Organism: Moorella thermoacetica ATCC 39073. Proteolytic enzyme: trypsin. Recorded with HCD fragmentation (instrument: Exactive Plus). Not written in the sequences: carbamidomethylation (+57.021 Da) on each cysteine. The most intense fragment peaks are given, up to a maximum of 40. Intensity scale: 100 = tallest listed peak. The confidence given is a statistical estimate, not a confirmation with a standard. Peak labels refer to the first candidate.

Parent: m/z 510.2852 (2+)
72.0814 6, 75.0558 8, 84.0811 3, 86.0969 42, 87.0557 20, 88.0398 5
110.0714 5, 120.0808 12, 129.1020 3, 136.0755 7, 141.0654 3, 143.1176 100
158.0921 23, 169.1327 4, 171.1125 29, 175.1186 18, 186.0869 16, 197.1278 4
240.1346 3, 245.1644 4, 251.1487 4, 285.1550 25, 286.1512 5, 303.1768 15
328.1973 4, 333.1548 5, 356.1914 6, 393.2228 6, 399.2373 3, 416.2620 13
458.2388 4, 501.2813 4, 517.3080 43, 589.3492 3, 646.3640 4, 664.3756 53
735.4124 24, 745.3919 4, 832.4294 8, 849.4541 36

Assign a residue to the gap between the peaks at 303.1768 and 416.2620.
The step is 113.0852; leucine or isoleucine (L/I) has residue mass 113.0841 and matches it.

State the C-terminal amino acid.
It is arginine (R).

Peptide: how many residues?
10 residues in total.

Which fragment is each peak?
143.1176 -> a2+ | 664.3756 -> y6+ | 517.3080 -> y5+ | 86.0969 -> imm. L/I | 849.4541 -> y8+ | 171.1125 -> b2+ | 285.1550 -> b3+ | 735.4124 -> y7+ | 158.0921 -> y1-NH3+ | 87.0557 -> imm. N | 175.1186 -> y1+ | 186.0869 -> internal-NA | 303.1768 -> y3+ | 416.2620 -> y4+ | 120.0808 -> imm. F | 832.4294 -> y8-NH3+ | 356.1914 -> b4+ | 286.1512 -> y3-NH3+ | 333.1548 -> internal-NAF | 328.1973 -> a4+ | 646.3640 -> y6-H2O+ | 501.2813 -> p-H2O++ | 399.2373 -> y4-NH3+

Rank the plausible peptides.
GINAFTLGAR
Chance of being right: 0.99
Other candidates: none